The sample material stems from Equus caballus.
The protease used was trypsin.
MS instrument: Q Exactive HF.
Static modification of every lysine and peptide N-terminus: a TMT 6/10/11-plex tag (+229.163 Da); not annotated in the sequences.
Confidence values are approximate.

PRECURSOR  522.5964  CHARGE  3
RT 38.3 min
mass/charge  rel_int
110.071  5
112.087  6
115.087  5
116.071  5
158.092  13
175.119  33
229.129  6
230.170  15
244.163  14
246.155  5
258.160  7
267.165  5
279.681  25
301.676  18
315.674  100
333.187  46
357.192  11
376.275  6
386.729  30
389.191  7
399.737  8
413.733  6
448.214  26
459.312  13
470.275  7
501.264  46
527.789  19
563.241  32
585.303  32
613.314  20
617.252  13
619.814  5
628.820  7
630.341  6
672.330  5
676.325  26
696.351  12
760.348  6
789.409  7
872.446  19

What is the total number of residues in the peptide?
The peptide is 11 residues long.

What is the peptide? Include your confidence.
REDM(ox)ILDDSAR
Confidence: very high

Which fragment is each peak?
b(3)(2+) 315.67
parent-64(3+) 501.26
y(3) 333.19
y(1) 175.12
y(5) 563.24
y(4) 448.21
y(6) 676.33
b(3)-17 613.31
b(5)-18 872.45
intact tag 230.17
y(1)-17 158.09
y(7) 789.41
b(2)(2+) 258.16
b(4)(2+) 389.19
y(2)-17 229.13
immonium R-17 112.09
b(4)-17 760.35
b(3) 630.34
y(2) 246.16

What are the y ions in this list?
y1, y2, y3, y4, y5, y6 and y7.